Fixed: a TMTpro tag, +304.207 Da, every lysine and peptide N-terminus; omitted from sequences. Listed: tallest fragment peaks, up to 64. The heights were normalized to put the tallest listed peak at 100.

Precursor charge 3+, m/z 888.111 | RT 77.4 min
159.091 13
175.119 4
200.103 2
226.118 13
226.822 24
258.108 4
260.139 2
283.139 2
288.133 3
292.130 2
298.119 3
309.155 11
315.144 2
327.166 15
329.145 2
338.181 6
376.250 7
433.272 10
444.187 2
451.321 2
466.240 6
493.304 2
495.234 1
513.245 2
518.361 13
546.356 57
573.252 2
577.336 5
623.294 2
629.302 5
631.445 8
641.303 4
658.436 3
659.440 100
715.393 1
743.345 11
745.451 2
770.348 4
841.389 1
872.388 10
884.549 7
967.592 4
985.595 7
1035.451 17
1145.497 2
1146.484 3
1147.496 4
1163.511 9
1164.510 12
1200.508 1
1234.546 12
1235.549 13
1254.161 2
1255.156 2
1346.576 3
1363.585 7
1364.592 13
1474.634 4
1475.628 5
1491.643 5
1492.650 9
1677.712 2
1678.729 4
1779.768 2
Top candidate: AGLIPQTWQEAQYENYQYR (secure)
Mods: only the fixed ones | Calculated mass: 2661.3148 Da | Explained intensity: 85% | Bond coverage: 17 of 18 | Organism: Bdellovibrio bacteriovorus | Neutral mass: 2661.311 Da | Order taken from the database: P5-Q6
Peak labels:
m/z 175.119: y1
m/z 338.181: y2
m/z 466.240: y3
m/z 629.302: y4
m/z 743.345: y5
m/z 872.388: y6
m/z 1035.451: y7
m/z 1163.511: y8
m/z 1234.546: y9
m/z 1363.585: y10
m/z 1491.643: y11
m/z 1677.712: y12
m/z 376.250: b1
m/z 433.272: b2
m/z 546.356: b3
m/z 659.440: b4
m/z 884.549: b6
m/z 985.595: b7
m/z 1145.497: y8-18
m/z 1146.484: y8-17
m/z 573.252: y8-18(2+)
m/z 967.592: b7-18
m/z 518.361: a3
m/z 631.445: a4
m/z 200.103: int AQ
m/z 226.118: int PQ
m/z 258.108: int QE
m/z 260.139: int TW-28
m/z 288.133: int TW
m/z 292.130: int QY
m/z 309.155: int PQT-18
m/z 315.144: int WQ
m/z 327.166: int PQT
m/z 329.145: int QEA
m/z 444.187: int WQE
m/z 513.245: int PQTW
m/z 641.303: int PQTWQ
m/z 770.348: int PQTWQE
m/z 159.091: Imm-W
m/z 1147.496: y8-17 iso1
m/z 1164.510: y8 iso1
m/z 1235.549: y9 iso1
m/z 1492.650: y11 iso1
m/z 1678.729: y12 iso1

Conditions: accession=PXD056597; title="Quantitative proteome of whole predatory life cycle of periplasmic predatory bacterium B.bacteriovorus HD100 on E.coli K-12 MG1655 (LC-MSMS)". This sample is of Bdellovibrio bacteriovorus HD100 origin. Sample details: strain: HD100 and K-12 MG1655; material: cell pellet; genotype: wild type; medium: Ca/HEPES buffer. The protease here was trypsin. Spectra from Orbitrap Fusion Lumos.